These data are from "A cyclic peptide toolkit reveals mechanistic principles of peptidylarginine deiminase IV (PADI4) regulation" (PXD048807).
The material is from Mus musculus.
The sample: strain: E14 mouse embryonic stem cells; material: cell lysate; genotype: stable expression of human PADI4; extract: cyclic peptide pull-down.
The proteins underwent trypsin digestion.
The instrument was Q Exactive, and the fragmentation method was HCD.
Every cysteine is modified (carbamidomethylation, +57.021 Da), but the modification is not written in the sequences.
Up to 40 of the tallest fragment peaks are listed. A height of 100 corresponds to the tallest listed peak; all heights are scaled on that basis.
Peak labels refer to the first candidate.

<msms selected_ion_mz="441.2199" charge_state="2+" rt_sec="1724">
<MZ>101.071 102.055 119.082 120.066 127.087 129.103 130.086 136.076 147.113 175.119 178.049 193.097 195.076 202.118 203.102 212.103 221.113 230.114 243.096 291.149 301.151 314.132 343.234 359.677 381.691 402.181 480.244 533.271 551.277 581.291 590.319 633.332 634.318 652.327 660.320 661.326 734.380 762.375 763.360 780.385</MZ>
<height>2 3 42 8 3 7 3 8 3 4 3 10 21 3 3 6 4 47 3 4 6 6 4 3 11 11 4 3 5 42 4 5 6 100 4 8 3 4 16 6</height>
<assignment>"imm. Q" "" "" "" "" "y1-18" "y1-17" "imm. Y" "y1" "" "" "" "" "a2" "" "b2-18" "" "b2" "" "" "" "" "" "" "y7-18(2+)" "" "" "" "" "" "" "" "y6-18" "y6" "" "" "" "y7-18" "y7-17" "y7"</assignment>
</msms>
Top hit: TQPSYSAK
How sure: 0.85
Other contenders: -
Modified residues: none
Elemental formula: C38H60N10O14
Intensity explained: 51%
Bond coverage: 3 of 7
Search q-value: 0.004
Organism: Mus musculus
Order not shown by the fragments: P3-A7